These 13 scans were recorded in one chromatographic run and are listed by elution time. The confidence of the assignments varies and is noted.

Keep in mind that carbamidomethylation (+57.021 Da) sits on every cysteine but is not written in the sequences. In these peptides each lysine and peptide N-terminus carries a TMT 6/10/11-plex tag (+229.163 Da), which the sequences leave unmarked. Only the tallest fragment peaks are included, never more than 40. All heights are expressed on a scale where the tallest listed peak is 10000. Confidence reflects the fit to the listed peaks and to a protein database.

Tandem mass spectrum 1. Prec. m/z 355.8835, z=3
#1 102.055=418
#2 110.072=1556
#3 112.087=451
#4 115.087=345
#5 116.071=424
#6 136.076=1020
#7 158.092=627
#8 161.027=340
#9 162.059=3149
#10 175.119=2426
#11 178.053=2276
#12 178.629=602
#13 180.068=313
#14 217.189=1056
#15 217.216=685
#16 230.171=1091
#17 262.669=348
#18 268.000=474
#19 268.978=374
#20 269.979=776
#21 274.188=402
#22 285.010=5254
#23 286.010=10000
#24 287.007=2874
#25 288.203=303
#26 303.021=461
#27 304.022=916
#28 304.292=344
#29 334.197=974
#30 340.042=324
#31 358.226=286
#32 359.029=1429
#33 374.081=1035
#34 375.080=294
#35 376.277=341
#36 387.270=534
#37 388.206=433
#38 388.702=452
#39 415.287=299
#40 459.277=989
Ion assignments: no ion series assigned
First choice: no reliable match

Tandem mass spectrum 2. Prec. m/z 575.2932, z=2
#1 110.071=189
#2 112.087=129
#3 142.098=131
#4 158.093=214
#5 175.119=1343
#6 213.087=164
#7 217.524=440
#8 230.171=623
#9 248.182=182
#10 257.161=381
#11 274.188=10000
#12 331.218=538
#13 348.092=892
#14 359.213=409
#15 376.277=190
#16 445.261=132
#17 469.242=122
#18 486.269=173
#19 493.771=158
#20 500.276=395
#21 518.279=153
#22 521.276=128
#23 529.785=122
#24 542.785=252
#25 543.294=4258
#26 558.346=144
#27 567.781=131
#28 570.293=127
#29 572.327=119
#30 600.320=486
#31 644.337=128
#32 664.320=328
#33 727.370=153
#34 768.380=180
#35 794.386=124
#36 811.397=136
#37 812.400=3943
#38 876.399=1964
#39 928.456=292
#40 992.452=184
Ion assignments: 175.119 [y1], 274.188 [y2], 486.269 [y4], 644.337 [y6], 359.213 [b1], 664.320 [b4], 876.399 [b6], 158.093 [y1-17], 257.161 [y2-17], 469.242 [y4-17], 570.293 [y5-17], 727.370 [y7-64], 600.320 [b4-64], 812.400 [b6-64], 331.218 [a1], 543.294 [p-64(2+)], 213.087 [PD internal], 112.087 [imm(R-17)], 230.171 [tag ion]
First choice: EM[Oxidation]GTPDVR (likely)

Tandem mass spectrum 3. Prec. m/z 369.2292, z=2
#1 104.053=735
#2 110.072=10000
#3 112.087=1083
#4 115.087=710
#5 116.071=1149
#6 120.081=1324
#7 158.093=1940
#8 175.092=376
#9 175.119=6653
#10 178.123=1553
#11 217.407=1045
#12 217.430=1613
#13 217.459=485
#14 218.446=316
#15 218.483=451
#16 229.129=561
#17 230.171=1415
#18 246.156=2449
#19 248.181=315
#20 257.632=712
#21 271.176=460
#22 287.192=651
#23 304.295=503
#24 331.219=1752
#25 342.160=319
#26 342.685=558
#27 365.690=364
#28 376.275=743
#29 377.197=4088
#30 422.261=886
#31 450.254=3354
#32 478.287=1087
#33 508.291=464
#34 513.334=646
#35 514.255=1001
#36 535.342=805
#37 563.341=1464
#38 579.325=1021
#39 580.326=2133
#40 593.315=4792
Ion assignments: no ion series assigned
First choice: no confident match

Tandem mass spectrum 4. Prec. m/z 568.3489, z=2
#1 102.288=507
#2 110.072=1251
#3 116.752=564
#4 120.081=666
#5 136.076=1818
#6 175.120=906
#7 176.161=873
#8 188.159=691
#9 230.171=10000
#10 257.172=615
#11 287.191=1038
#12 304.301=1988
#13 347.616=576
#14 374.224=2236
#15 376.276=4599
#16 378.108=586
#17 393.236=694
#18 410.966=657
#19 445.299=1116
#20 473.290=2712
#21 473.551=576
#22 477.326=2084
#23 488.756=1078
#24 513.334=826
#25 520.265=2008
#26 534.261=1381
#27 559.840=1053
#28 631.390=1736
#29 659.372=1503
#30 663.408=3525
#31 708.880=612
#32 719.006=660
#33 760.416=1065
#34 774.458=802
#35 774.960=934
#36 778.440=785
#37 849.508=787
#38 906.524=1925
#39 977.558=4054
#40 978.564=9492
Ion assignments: no ion series assigned
First choice: no reliable match

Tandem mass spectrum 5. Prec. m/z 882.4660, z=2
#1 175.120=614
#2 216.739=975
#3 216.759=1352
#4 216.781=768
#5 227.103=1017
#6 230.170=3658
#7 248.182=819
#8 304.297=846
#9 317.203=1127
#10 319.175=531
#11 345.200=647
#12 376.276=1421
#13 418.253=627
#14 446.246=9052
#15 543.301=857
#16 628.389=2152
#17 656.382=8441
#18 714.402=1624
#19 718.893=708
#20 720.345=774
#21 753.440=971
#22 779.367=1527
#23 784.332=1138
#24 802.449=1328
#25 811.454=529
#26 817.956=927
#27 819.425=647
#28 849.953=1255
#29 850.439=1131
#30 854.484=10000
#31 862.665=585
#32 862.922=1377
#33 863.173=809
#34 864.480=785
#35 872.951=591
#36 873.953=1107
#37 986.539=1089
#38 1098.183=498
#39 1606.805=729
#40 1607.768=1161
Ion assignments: no ion series assigned
First choice: not identified

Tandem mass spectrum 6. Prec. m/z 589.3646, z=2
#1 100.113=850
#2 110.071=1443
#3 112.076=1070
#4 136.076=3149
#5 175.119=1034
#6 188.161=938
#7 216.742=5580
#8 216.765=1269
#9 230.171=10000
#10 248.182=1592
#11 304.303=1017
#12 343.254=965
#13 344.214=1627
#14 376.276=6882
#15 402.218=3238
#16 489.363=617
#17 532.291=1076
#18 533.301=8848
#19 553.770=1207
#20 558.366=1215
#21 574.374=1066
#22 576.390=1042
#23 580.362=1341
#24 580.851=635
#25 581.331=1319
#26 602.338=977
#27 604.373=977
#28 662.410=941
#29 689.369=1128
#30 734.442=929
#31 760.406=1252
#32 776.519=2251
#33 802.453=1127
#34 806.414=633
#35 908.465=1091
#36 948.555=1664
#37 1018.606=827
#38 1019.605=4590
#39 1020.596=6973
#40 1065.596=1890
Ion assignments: 376.276 [y1], 489.363 [y2], 576.390 [y3], 776.519 [y5], 402.218 [b2], 602.338 [b4], 689.369 [b5], 802.453 [b6], 580.362 [p-18(2+)], 580.851 [p-17(2+)], 230.171 [tag ion]
First choice: GDSLSLK (long shot)

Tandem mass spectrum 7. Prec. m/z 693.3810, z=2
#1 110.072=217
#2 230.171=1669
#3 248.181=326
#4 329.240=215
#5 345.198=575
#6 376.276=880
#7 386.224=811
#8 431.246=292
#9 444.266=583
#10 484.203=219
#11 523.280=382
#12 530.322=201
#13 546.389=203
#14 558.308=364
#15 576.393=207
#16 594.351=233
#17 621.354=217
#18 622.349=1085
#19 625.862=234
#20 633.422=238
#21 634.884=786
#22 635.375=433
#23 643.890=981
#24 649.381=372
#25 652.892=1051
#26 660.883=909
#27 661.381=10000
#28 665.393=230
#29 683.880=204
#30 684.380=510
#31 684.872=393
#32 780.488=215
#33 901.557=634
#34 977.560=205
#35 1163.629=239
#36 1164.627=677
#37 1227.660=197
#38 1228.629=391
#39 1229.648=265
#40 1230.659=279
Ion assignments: 376.276 [y1], 546.389 [y3], 633.422 [y4], 780.488 [y5], 345.198 [b1], 431.246 [a2], 661.381 [p-64(2+)], 684.380 [p-18(2+)], 684.872 [p-17(2+)], 230.171 [tag ion]
First choice: DNM[Oxidation]FSGLK (very likely)

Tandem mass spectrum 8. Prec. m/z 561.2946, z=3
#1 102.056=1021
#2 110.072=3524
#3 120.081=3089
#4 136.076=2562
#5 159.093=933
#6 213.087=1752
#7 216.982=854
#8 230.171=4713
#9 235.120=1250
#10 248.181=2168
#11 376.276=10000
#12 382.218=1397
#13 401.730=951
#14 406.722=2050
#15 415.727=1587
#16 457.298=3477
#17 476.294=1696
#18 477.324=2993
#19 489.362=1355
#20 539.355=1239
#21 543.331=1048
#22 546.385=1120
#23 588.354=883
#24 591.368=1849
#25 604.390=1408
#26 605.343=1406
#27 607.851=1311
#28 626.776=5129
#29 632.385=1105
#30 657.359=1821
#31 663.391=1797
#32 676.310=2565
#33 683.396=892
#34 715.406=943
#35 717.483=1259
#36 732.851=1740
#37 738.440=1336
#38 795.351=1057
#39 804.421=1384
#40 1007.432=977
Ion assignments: 376.276 [y1], 795.351 [b6], 1007.432 [b8], 159.093 [imm(W)], 230.171 [tag ion]
First choice: SSCGSSPDLWK (toss-up)

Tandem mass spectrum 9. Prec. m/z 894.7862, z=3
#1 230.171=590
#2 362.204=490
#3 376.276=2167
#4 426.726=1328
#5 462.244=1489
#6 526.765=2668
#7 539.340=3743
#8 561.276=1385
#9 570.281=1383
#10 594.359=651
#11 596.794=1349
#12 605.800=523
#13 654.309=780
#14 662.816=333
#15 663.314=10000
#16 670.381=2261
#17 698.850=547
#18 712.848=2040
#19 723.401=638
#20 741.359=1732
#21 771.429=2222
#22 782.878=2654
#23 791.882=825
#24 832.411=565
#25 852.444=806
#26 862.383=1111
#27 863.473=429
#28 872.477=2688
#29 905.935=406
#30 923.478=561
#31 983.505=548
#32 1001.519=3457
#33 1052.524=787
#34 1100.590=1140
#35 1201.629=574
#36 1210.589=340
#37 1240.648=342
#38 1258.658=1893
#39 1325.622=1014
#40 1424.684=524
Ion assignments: 376.276 [y1], 539.340 [y2], 670.381 [y3], 771.429 [y4], 872.477 [y5], 1001.519 [y6], 1100.590 [y7], 1201.629 [y8], 1258.658 [y9], 594.359 [b4], 723.401 [b5], 362.204 [b5(2+)], 852.444 [b6], 426.726 [b6(2+)], 923.478 [b7], 462.244 [b7(2+)], 1052.524 [b8], 526.765 [b8(2+)], 570.281 [b9(2+)], 1210.589 [b10], 605.800 [b10(2+)], 1325.622 [b11], 663.314 [b11(2+)], 1424.684 [b12], 712.848 [b12(2+)], 741.359 [b13(2+)], 791.882 [b14(2+)], 905.935 [b16(2+)], 983.505 [y6-18], 1240.648 [y9-18], 561.276 [b9-18(2+)], 596.794 [b10-18(2+)], 654.309 [b11-18(2+)], 782.878 [b14-18(2+)], 832.411 [b15-18(2+)], 230.171 [tag ion]
First choice: GLGHEEAESADVGTVETTMYK (near certain)

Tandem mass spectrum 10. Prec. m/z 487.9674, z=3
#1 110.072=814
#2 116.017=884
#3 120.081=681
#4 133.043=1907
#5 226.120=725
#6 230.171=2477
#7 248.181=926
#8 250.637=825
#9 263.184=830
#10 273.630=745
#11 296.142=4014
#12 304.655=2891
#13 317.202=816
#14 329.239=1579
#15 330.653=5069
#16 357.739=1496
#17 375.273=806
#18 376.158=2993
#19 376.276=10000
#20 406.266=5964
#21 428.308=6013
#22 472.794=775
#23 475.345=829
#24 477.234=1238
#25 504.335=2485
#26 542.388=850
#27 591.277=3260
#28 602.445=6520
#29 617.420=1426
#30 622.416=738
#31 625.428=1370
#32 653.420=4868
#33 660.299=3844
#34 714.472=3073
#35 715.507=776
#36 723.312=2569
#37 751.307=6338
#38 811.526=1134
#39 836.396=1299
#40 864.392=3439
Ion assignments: 376.276 [y1], 475.345 [y2], 622.416 [y3], 120.081 [imm(F)], 230.171 [tag ion]
First choice: NPNSVVFVK (toss-up)

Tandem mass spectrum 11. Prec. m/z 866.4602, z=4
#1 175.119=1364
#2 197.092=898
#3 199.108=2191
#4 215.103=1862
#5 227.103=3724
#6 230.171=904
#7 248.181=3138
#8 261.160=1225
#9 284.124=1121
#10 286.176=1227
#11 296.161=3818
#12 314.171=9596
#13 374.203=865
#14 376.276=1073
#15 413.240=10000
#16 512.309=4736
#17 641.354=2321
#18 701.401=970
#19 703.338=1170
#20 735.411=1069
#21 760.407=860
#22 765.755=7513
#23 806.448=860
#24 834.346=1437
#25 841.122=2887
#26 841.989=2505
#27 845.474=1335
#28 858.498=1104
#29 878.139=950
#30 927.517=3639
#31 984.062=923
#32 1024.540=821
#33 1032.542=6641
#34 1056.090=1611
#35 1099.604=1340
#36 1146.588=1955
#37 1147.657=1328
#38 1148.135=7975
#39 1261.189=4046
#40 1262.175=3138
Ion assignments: no ion series assigned
First choice: none found

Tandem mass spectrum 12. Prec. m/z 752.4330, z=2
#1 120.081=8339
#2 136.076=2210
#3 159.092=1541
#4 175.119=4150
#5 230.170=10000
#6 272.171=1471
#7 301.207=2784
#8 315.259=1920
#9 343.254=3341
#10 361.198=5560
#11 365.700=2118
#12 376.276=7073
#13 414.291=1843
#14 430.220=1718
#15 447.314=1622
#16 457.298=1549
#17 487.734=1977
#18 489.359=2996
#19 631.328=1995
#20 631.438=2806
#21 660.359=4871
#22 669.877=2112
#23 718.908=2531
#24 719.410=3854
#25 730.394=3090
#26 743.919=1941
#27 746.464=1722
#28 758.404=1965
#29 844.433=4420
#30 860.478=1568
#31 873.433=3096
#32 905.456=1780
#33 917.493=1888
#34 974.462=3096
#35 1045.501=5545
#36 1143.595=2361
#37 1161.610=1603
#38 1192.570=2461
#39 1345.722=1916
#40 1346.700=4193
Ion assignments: 376.276 [y1], 447.314 [y2], 631.438 [y4], 746.464 [y5], 1161.610 [y8], 343.254 [b1], 457.298 [b2], 758.404 [b4], 873.433 [b5], 1143.595 [y8-18], 315.259 [a1], 743.919 [p-17(2+)], 159.092 [imm(W)], 230.170 [tag ion]
First choice: INWDDLAAK (near certain)
Likely also present: ALMDSLGPEWR (2+), giving 175.119 [y1], 361.198 [y2], 414.291 [b2], 660.359 [b4], 844.433 [y7], 860.478 [b6], 917.493 [b7]

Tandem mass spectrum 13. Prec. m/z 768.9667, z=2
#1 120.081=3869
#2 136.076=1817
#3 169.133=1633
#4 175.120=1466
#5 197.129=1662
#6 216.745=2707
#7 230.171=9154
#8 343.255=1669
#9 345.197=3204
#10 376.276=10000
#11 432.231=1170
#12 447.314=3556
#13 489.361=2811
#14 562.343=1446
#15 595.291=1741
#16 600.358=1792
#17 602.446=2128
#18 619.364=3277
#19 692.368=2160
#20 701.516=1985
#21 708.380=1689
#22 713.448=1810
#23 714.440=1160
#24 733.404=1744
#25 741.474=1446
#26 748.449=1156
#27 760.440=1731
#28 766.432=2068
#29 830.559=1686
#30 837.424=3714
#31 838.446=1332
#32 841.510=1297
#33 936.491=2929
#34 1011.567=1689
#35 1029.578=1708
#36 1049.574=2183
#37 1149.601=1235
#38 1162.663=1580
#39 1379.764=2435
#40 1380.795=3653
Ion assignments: 376.276 [y1], 489.361 [y2], 602.446 [y3], 701.516 [y4], 345.197 [b1], 120.081 [imm(F)], 230.171 [tag ion]
First choice: DVFGGMVLLK (long shot); LYLEWINK (long shot)

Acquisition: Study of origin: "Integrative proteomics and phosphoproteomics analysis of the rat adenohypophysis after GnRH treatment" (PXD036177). The sample was prepared from Rattus norvegicus. Protein cleavage by trypsin. These are HCD spectra acquired on Q Exactive HF.